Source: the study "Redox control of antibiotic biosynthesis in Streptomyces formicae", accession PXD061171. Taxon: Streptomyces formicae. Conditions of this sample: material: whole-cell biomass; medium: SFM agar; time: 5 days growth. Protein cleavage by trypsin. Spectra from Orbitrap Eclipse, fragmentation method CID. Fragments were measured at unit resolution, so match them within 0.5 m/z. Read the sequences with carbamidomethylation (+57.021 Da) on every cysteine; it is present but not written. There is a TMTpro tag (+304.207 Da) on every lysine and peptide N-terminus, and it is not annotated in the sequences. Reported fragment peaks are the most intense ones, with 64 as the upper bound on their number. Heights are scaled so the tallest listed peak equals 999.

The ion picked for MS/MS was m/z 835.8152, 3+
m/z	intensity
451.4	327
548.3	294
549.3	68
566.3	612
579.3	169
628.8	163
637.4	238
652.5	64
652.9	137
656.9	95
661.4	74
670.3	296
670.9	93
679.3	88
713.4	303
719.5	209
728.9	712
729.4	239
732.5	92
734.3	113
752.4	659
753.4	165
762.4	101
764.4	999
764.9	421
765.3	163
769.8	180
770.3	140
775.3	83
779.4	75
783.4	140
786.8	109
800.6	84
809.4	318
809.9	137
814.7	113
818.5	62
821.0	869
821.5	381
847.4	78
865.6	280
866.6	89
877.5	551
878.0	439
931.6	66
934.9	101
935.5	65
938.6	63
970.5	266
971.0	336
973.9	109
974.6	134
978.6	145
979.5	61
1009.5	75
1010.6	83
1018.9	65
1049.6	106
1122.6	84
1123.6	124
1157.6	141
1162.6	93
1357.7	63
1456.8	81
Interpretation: EGLDLPEVSLVAILDADK
Reliability: 99%
Other contenders: none
PTMs: only the fixed ones
Molecular formula: C100[13C]14H191N21[15N]4O36
Precursor mass error: +0.1 ppm
Intensity explained: 56%
Backbone bonds with an ion: 10 of 17
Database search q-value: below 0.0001
Species: Streptomyces formicae
Order not fixed by the main ion series: E1-D4, L5-V8, S9-L10
Explained peaks: 451.4 is y1, 566.3 is y2, 637.4 is y3, 670.3 is b10-H2O 2+, 679.3 is b10 2+, 719.5 is b4, 728.9 is b11 2+, 734.3 is y4-H2O, 752.4 is y4, 753.4 is y4 13C, 764.4 is b12 2+, 821.0 is b13 2+, 847.4 is y5-H2O, 865.6 is y5, 866.6 is y5 13C, 877.5 is b14 2+, 934.9 is b15 2+, 971.0 is b16 2+, 978.6 is y6, 979.5 is y6 13C, 1018.9 is b17-H2O 2+, 1049.6 is y7, 1157.6 is b8, 1357.7 is b10, 1456.8 is b11